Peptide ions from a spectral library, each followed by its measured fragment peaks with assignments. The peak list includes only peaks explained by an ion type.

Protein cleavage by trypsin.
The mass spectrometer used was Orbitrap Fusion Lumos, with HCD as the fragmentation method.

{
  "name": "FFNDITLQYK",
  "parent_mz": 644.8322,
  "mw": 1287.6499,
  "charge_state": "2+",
  "mz_array": [101.071, 120.081, 129.103, 130.087, 136.076, 147.113, 267.150, 295.146, 310.178, 652.370, 765.454, 880.480, 994.525],
  "intensity_array": [11, 100, 50, 10, 92, 22, 51, 12, 11, 22, 11, 10, 29],
  "assignment": ["imm(Q)", "imm(F)", "y1-H2O", "y1-NH3", "imm(Y)", "y1", "a2", "b2", "y2", "y5", "y6", "y7", "y8"]
}
Match confidence: confident, 99%

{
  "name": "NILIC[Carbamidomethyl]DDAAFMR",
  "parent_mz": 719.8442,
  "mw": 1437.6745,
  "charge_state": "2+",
  "mz_array": [104.053, 120.081, 133.043, 175.120, 200.140, 228.135, 341.220, 595.303, 710.327, 825.359, 985.390, 1098.473, 1211.558],
  "intensity_array": [10, 73, 14, 36, 100, 47, 34, 12, 11, 13, 45, 31, 20],
  "assignment": ["imm(M)", "imm(F)", "imm(C(cam))", "y1", "a2", "b2", "b3", "y5", "y6", "y7", "y8", "y9", "y10"]
}
Match confidence: confident, 99%

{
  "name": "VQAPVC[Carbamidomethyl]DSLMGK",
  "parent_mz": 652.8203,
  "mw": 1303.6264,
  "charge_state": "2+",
  "mz_array": [129.103, 130.087, 147.113, 186.124, 200.140, 204.135, 211.109, 228.135, 299.173, 335.177, 472.188, 503.741, 535.293, 539.261, 810.351, 909.421, 1006.474, 1077.511],
  "intensity_array": [56, 12, 20, 10, 10, 13, 30, 100, 31, 9, 9, 22, 11, 9, 20, 9, 51, 35],
  "assignment": ["y1-H2O", "y1-NH3", "y1", "y2-H2O", "a2", "y2", "b2-NH3", "b2", "b3", "y3", "internal PVC[Carbamidomethyl]D", "y9(2+)", "y5", "y10(2+)", "y7", "y8", "y9", "y10"]
}
Match confidence: confident, 99%

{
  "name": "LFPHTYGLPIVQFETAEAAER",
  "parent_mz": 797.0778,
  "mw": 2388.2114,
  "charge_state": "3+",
  "mz_array": [120.081, 136.076, 175.119, 183.150, 211.145, 228.135, 233.165, 235.120, 261.160, 277.119, 304.162, 310.213, 375.200, 438.272, 446.237, 513.776, 567.266, 570.318, 575.280, 619.852, 646.317, 669.337, 683.881, 684.382, 730.875, 731.377, 747.365, 816.408, 858.400, 876.408, 901.493, 911.478, 929.489, 1023.477, 1026.539, 1133.525, 1134.516, 1139.627, 1151.535, 1238.693, 1250.604, 1366.754],
  "intensity_array": [41, 29, 19, 21, 19, 30, 15, 8, 8, 9, 7, 11, 17, 15, 26, 45, 19, 12, 37, 8, 42, 15, 8, 8, 10, 12, 80, 16, 9, 85, 8, 10, 81, 100, 7, 8, 19, 55, 52, 30, 18, 9],
  "assignment": ["imm(F)", "imm(Y)", "y1", "internal LP-CO", "internal LP", "internal VQ", "a2", "internal PH", "b2", "internal FE", "y2", "internal PIV", "y3", "internal PIVQ", "y4", "b9(2+)", "y10-H2O(2+)", "b10(2+)", "y5", "b11(2+)", "y6", "internal PHTYGL", "b12(2+)", "b12(2+)+i", "y13(2+)", "y13(2+)+i", "y7", "b7", "y8-H2O", "y8", "a8", "b8-H2O", "b8", "y9", "b9", "y10-H2O", "y10-NH3", "b10", "y10", "b11", "y11", "b12"]
}
Match confidence: confident, 99%